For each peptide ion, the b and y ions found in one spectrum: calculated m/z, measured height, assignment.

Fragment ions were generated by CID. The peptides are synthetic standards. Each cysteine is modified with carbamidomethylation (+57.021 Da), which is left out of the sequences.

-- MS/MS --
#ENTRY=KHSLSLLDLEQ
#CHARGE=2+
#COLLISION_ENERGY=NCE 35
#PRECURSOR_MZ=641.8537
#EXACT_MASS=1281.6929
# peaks
266.161 ... 93 "b2" / 276.119 ... 95 "y2" / 277.158 ... 16 "b5 2+" / 353.193 ... 92 "b3" /
389.203 ... 102 "y3" / 390.242 ... 32 "b7 2+" / 447.756 ... 72 "b8 2+" / 466.277 ... 146 "b4" /
504.230 ... 288 "y4" / 504.298 ... 288 "b9 2+" / 553.309 ... 101 "b5" / 568.819 ... 868 "b10 2+" /
577.806 ... 113 "y10 2+" / 617.314 ... 169 "y5" / 666.393 ... 210 "b6" / 730.398 ... 79 "y6" /
779.477 ... 505 "b7" / 817.430 ... 159 "y7" / 894.504 ... 439 "b8" / 930.514 ... 48 "y8" /
1007.588 ... 530 "b9" / 1017.546 ... 86 "y9" / 1136.631 ... 999 "b10" / 1154.605 ... 149 "y10"

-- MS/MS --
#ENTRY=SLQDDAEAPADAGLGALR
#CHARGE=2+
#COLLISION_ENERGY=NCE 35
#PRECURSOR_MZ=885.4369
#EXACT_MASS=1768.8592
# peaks
288.203 ... 14 "y2" / 329.182 ... 7 "b3" / 359.240 ... 17 "y3" / 416.262 ... 56 "y4" /
444.209 ... 12 "b4" / 506.283 ... 4 "y11 2+" / 529.346 ... 24 "y5" / 559.236 ... 40 "b5" /
586.367 ... 77 "y6" / 606.323 ... 3 "y13 2+" / 630.273 ... 45 "b6" / 657.404 ... 79 "y7" /
759.316 ... 128 "b7" / 772.431 ... 49 "y8" / 785.379 ... 84 "y16 2+" / 830.353 ... 346 "b8" /
841.921 ... 8 "y17 2+" / 843.468 ... 18 "y9" / 927.405 ... 6 "b9" / 940.521 ... 999 "y10" /
998.443 ... 28 "b10" / 1011.558 ... 401 "y11" / 1113.469 ... 30 "b11" / 1140.601 ... 137 "y12" /
1184.507 ... 45 "b12" / 1211.638 ... 66 "y13" / 1241.528 ... 15 "b13" / 1326.665 ... 30 "y14" /
1354.612 ... 48 "b14" / 1411.634 ... 10 "b15" / 1441.692 ... 41 "y15" / 1482.671 ... 25 "b16" /
1569.750 ... 2 "y16" / 1595.755 ... 27 "b17"

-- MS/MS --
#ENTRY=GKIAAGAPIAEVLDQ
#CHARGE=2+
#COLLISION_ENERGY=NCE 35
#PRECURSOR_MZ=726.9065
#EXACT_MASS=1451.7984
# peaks
262.103 ... 209 "y2" / 285.174 ... 4 "b7 2+" / 299.208 ... 32 "b3" / 370.245 ... 116 "b4" /
375.187 ... 146 "y3" / 425.761 ... 2 "b10 2+" / 441.282 ... 174 "b5" / 474.256 ... 158 "y4" /
490.282 ... 9 "b11 2+" / 498.303 ... 66 "b6" / 539.816 ... 62 "b12 2+" / 569.341 ... 897 "b7" /
596.358 ... 66 "b13 2+" / 603.298 ... 102 "y5" / 653.872 ... 487 "b14 2+" / 666.393 ... 21 "b8" /
674.336 ... 199 "y6" / 698.396 ... 11 "y14 2+" / 779.477 ... 294 "b9" / 787.420 ... 15 "y7" /
850.515 ... 199 "b10" / 884.472 ... 999 "y8" / 955.509 ... 69 "y9" / 979.557 ... 357 "b11" /
1012.531 ... 255 "y10" / 1078.625 ... 505 "b12" / 1083.568 ... 255 "y11" / 1154.605 ... 115 "y12" /
1191.710 ... 639 "b13" / 1267.689 ... 58 "y13" / 1306.737 ... 347 "b14"

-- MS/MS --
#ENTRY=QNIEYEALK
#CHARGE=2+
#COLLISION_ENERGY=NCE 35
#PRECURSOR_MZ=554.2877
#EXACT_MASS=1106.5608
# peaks
243.109 ... 155 "b2" / 260.197 ... 76 "y2" / 312.174 ... 24 "y5 2+" / 331.234 ... 189 "y3" /
356.193 ... 57 "b3" / 376.695 ... 8 "y6 2+" / 433.237 ... 118 "y7 2+" / 460.277 ... 540 "y4" /
485.235 ... 29 "b4" / 490.258 ... 13 "y8 2+" / 623.340 ... 999 "y5" / 648.299 ... 11 "b5" /
752.383 ... 871 "y6" / 777.341 ... 25 "b6" / 848.378 ... 12 "b7" / 865.467 ... 236 "y7" /
961.463 ... 46 "b8" / 979.509 ... 26 "y8"

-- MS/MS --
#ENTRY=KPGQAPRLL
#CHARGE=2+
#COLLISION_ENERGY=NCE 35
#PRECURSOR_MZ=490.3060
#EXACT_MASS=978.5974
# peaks
206.121 ... 1 "b4 2+" / 226.155 ... 208 "b2" / 241.640 ... 1 "b5 2+" / 245.186 ... 11 "y2" /
249.674 ... 7 "y4 2+" / 283.176 ... 90 "b3" / 285.192 ... 4 "y5 2+" / 290.166 ... 1 "b6 2+" /
349.221 ... 54 "y6 2+" / 368.217 ... 92 "b7 2+" / 377.732 ... 19 "y7 2+" / 401.287 ... 36 "y3" /
411.235 ... 29 "b4" / 424.759 ... 167 "b8 2+" / 426.259 ... 999 "y8 2+" / 498.340 ... 263 "y4" /
569.377 ... 273 "y5" / 579.325 ... 7 "b6" / 697.436 ... 295 "y6" / 735.426 ... 5 "b7" /
754.457 ... 630 "y7" / 848.510 ... 59 "b8" / 851.510 ... 804 "y8"

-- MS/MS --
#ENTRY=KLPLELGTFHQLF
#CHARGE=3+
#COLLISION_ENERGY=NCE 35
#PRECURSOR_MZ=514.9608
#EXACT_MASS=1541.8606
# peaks
166.086 ... 69 "y1" / 242.186 ... 5 "b2" / 279.170 ... 8 "y2" / 291.186 ... 9 "b5 2+" /
339.239 ... 5 "b3" / 346.182 ... 1 "y5 2+" / 347.729 ... 16 "b6 2+" / 376.239 ... 14 "b7 2+" /
396.706 ... 9 "y6 2+" / 407.229 ... 6 "y3" / 425.216 ... 19 "y7 2+" / 426.763 ... 24 "b8 2+" /
452.323 ... 11 "b4" / 481.758 ... 18 "y8 2+" / 500.297 ... 6 "b9 2+" / 544.288 ... 6 "y4" /
546.280 ... 2 "y9 2+" / 568.827 ... 6 "b10 2+" / 581.366 ... 71 "b5" / 632.856 ... 27 "b11 2+" /
651.348 ... 6 "y11 2+" / 689.398 ... 999 "b12 2+" / 691.356 ... 31 "y5" / 694.450 ... 18 "b6" /
707.890 ... 2 "y12 2+" / 751.471 ... 6 "b7" / 792.404 ... 12 "y6" / 849.425 ... 14 "y7" /
852.519 ... 1 "b8" / 962.509 ... 1 "y8" / 999.587 ... 1 "b9" / 1091.552 ... 1 "y9" /
1136.646 ... 1 "b10"

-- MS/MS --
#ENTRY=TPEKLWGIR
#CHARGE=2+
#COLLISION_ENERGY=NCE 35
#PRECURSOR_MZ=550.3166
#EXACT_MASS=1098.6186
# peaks
175.119 ... 90 "y1" / 199.108 ... 95 "b2" / 266.156 ... 55 "y4 2+" / 285.168 ... 7 "b5 2+" /
288.203 ... 34 "y2" / 328.150 ... 128 "b3" / 345.224 ... 317 "y3" / 378.208 ... 23 "b6 2+" /
386.745 ... 144 "y6 2+" / 451.266 ... 278 "y7 2+" / 456.245 ... 192 "b4" / 463.261 ... 28 "b8 2+" /
499.793 ... 999 "y8 2+" / 531.304 ... 853 "y4" / 569.329 ... 158 "b5" / 644.388 ... 953 "y5" /
755.409 ... 119 "b6" / 772.483 ... 639 "y6" / 812.430 ... 25 "b7" / 901.525 ... 300 "y7" /
925.514 ... 118 "b8" / 998.578 ... 27 "y8"

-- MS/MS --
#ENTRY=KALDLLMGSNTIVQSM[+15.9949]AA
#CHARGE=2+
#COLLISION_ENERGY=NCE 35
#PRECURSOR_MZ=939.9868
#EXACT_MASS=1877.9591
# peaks
308.127 ... 42 "y3" / 313.223 ... 27 "b3" / 395.159 ... 182 "y4" / 428.250 ... 69 "b4" /
465.260 ... 9 "b9 2+" / 522.281 ... 3 "b10 2+" / 523.218 ... 249 "y5" / 541.334 ... 164 "b5" /
622.286 ... 463 "y6" / 629.347 ... 9 "b12 2+" / 654.419 ... 408 "b6" / 678.881 ... 55 "b13 2+" /
735.371 ... 90 "y7" / 742.911 ... 52 "b14 2+" / 785.459 ... 656 "b7" / 786.427 ... 326 "b15 2+" /
836.418 ... 147 "y8" / 842.480 ... 217 "b8" / 859.944 ... 356 "b16 2+" / 895.463 ... 999 "b17 2+" /
929.512 ... 137 "b9" / 950.461 ... 47 "y9" / 1037.493 ... 61 "y10" / 1043.555 ... 101 "b10" /
1094.515 ... 460 "y11" / 1144.603 ... 160 "b11" / 1225.555 ... 438 "y12" / 1257.687 ... 901 "b12" /
1338.639 ... 174 "y13" / 1356.755 ... 929 "b13" / 1451.723 ... 58 "y14" / 1484.814 ... 425 "b14" /
1566.750 ... 51 "y15" / 1571.846 ... 95 "b15" / 1679.834 ... 9 "y16" / 1750.871 ... 9 "y17"

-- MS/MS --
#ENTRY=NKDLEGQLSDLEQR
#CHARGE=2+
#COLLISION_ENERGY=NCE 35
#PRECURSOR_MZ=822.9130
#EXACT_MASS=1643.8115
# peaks
243.145 ... 31 "b2" / 303.178 ... 150 "y2" / 358.172 ... 86 "b3" / 393.193 ... 13 "b7 2+" /
432.220 ... 72 "y3" / 471.256 ... 79 "b4" / 493.251 ... 2 "b9 2+" / 494.757 ... 3 "y8 2+" /
523.267 ... 4 "y9 2+" / 545.304 ... 420 "y4" / 550.765 ... 2 "b10 2+" / 587.789 ... 2 "y10 2+" /
600.299 ... 197 "b5" / 607.307 ... 4 "b11 2+" / 644.331 ... 6 "y11 2+" / 657.320 ... 37 "b6" /
660.331 ... 158 "y5" / 701.844 ... 5 "y12 2+" / 735.857 ... 5 "b13 2+" / 747.363 ... 506 "y6" /
765.892 ... 185 "y13 2+" / 785.379 ... 113 "b7" / 860.447 ... 368 "y7" / 898.463 ... 174 "b8" /
985.495 ... 76 "b9" / 988.506 ... 106 "y8" / 1045.527 ... 999 "y9" / 1100.522 ... 277 "b10" /
1174.570 ... 431 "y10" / 1213.606 ... 75 "b11" / 1287.654 ... 333 "y11" / 1342.649 ... 150 "b12" /
1402.681 ... 417 "y12" / 1470.707 ... 44 "b13" / 1530.776 ... 1 "y13"